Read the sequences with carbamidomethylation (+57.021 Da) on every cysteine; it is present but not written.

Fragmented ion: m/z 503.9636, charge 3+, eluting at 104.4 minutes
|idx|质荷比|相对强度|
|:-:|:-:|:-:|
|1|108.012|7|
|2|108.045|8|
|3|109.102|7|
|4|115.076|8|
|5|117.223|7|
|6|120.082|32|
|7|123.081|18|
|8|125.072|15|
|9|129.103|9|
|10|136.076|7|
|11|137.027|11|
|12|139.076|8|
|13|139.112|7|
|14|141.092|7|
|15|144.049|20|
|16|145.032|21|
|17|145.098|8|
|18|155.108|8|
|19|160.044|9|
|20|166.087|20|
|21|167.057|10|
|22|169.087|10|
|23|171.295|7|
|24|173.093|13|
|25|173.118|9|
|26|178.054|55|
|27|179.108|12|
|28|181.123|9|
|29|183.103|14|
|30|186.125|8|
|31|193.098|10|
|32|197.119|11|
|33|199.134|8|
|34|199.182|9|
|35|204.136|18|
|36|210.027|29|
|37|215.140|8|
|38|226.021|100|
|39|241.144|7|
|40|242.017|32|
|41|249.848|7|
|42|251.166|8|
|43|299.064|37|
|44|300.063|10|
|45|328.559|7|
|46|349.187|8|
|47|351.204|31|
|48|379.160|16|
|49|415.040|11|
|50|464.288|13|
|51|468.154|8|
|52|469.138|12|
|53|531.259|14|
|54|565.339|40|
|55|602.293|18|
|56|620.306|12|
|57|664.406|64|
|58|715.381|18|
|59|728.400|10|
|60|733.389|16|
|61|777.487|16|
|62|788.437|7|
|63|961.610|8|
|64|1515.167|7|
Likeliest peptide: ATGYGVALLVTLFGK, probability 0.99
Modified residues: none; Molecular formula: C72H116N16O19; Theoretical neutral mass: 1508.8603 Da; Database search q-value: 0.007; Neutral mass: 1508.869 Da
Assignments: y2 +GK 204.136 | y3 +F 351.204 | y4 +L 464.288 | y5 +T 565.339 | y6 +V 664.406 | y7 +L 777.487 | y9 +AL 961.610 | b2 +AT 173.093 | b7 620.306 | b8 +L 733.389 | y1-H2O 129.103 | y2-H2O 186.125 | b6-H2O 531.259 | b7-H2O 602.293 | b8-H2O 715.381 | a2 145.098 | imm. F 120.082 | imm. Y 136.076

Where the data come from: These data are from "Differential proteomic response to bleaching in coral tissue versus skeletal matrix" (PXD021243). The protease here was trypsin. The instrument in this experiment was Q Exactive; ions were fragmented by HCD.